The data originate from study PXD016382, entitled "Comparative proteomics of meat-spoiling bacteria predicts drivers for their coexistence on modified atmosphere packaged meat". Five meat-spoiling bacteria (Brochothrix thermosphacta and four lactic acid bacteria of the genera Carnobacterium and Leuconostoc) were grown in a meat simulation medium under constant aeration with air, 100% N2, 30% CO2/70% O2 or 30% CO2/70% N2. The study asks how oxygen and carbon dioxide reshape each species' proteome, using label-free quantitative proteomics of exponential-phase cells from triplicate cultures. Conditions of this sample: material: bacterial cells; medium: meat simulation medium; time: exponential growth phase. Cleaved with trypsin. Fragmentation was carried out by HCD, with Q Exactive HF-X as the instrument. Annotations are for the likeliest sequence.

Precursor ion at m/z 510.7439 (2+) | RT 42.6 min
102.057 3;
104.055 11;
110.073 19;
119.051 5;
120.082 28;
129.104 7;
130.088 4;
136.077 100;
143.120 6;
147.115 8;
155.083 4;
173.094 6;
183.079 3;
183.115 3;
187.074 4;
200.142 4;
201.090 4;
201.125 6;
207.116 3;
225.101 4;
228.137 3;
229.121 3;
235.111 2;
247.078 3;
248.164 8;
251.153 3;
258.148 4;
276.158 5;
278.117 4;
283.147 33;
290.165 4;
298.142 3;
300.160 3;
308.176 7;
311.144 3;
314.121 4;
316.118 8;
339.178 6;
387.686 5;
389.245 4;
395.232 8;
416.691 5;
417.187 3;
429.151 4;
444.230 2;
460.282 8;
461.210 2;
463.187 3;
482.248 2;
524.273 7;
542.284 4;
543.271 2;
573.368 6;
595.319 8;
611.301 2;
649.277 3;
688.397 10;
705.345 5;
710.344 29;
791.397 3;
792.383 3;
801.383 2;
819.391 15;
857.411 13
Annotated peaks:
- 102.057: Imm-E
- 120.082: Imm-F
- 129.104: y1-H2O
- 130.088: y1-NH3
- 136.077: Imm-Y
- 147.115: y1
- 173.094: internal AE-CO
- 183.079: internal AE-H2O
- 187.074: internal DA
- 201.090: internal AE
- 248.164: y2
- 283.147: a2
- 311.144: b2
- 316.118: internal DAE
- 395.232: y3
- 463.187: internal FDAE
- 524.273: y4
- 595.319: y5
- 710.344: y6
- 857.411: y7
Likeliest peptide: YFDAEFTK
Assignment confidence: 0.99
Modified residues: none; Monoisotopic mass: 1019.4600 Da; Mass error: +13.0 ppm; Intensity explained: 58%; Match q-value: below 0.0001; Neutral mass: 1019.473 Da; Order not fixed by the main ion series: none